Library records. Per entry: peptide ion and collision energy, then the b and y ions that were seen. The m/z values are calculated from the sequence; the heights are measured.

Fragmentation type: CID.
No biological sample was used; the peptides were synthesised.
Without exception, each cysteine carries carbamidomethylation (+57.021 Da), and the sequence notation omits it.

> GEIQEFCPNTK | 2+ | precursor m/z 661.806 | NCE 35
187.071 1 <b2>
248.160 3 <y2>
300.155 11 <b3>
310.147 1 <y5^2>
362.203 2 <y3>
428.214 8 <b4>
448.203 1 <y7^2>
459.256 100 <y4>
512.232 23 <y8^2>
557.257 29 <b5>
568.774 56 <y9^2>
619.287 65 <y5>
633.295 2 <y10^2>
704.325 37 <b6>
766.355 66 <y6>
864.356 67 <b7>
895.398 54 <y7>
961.408 2 <b8>
1023.456 25 <y8>
1075.451 4 <b9>
1136.541 3 <y9>
1176.499 10 <b10>

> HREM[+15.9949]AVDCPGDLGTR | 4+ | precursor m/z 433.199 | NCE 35
175.119 3 <y1>
212.109 1 <b3^2>
214.432 1 <b5^3>
223.640 6 <y4^2>
247.455 1 <b6^3>
276.167 4 <y2>
281.153 2 <y5^2>
285.626 1 <b4^2>
294.167 1 <b2>
309.664 1 <y6^2>
321.145 1 <b5^2>
333.188 54 <y3>
339.141 4 <b8^3>
358.190 12 <y7^2>
370.679 2 <b6^2>
371.492 11 <b9^3>
390.499 52 <b10^3>
423.210 7 <b3>
428.193 3 <b7^2>
428.841 3 <b11^3>
438.206 1 <y8^2>
446.272 24 <y4>
466.536 85 <b12^3>
485.543 7 <b13^3>
508.208 100 <b8^2>
519.226 2 <b14^3>
545.253 1 <y10^2>
556.734 3 <b9^2>
561.299 15 <y5>
580.772 1 <y11^2>
585.245 17 <b10^2>
618.321 2 <y6>
641.282 1 <b5>
642.758 77 <b11^2>
654.290 1 <y12^2>
715.373 1 <y7>
727.811 1 <b13^2>
778.335 1 <b14^2>
855.378 1 <b7>
875.404 1 <y8>
1015.408 1 <b8>

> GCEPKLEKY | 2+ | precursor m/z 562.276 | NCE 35
182.081 6 <y1>
218.059 24 <b2>
310.176 15 <y2>
340.703 1 <y5^2>
343.171 1 <b6^2>
347.102 18 <b3>
389.229 4 <y6^2>
439.219 6 <y3>
444.155 1 <b4>
453.750 5 <y7^2>
471.739 12 <b8^2>
533.766 12 <y8^2>
572.250 4 <b5>
680.398 4 <y5>
685.334 14 <b6>
777.451 100 <y6>
814.376 73 <b7>
906.493 23 <y7>
942.471 23 <b8>
1066.524 1 <y8>

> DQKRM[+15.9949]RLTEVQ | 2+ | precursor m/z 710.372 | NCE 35
244.093 1 <b2>
246.145 1 <y2>
338.166 1 <b5^2>
372.188 1 <b3>
373.214 1 <y6^2>
375.187 1 <y3>
416.216 1 <b6^2>
472.758 1 <b7^2>
476.235 1 <y4>
523.282 1 <b8^2>
524.782 2 <y8^2>
528.289 2 <b4>
587.803 11 <b9^2>
588.830 8 <y9^2>
589.319 2 <y5>
637.338 18 <b10^2>
652.859 100 <y10^2>
675.324 1 <b5>
745.420 2 <y6>
831.425 1 <b6>
892.456 2 <y7>
944.509 1 <b7>
1045.557 1 <b8>
1048.557 1 <y8>
1174.600 1 <b9>
1176.652 1 <y9>
1273.668 4 <b10>

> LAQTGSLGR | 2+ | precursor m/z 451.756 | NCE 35
175.119 5 <y1>
185.128 20 <b2>
232.140 21 <y2>
245.143 1 <y5^2>
313.187 23 <b3>
345.224 15 <y3>
359.696 100 <y7^2>
395.214 5 <y8^2>
414.235 26 <b4>
432.257 17 <y4>
471.256 8 <b5>
489.278 60 <y5>
558.288 3 <b6>
590.326 75 <y6>
671.372 3 <b7>
718.384 34 <y7>
728.394 2 <b8>
789.421 7 <y8>

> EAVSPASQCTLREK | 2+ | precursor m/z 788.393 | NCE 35
276.155 1 <y2>
300.155 3 <b3>
387.187 3 <b4>
432.257 9 <y3>
467.742 1 <y7^2>
484.240 1 <b5>
511.258 6 <y8^2>
545.341 6 <y4>
546.777 4 <y9^2>
555.277 2 <b6>
595.303 86 <y10^2>
638.819 100 <y11^2>
642.309 2 <b7>
646.388 8 <y5>
650.819 1 <b12^2>
688.354 30 <y12^2>
715.341 4 <b13^2>
723.872 24 <y13^2>
770.368 15 <b8>
806.419 18 <y6>
930.399 2 <b9>
934.477 12 <y7>
1021.510 25 <y8>
1031.446 1 <b10>
1092.547 8 <y9>
1144.530 1 <b11>
1189.599 66 <y10>
1276.631 22 <y11>
1300.631 6 <b12>
1375.700 1 <y12>
1429.674 6 <b13>
1446.737 1 <y13>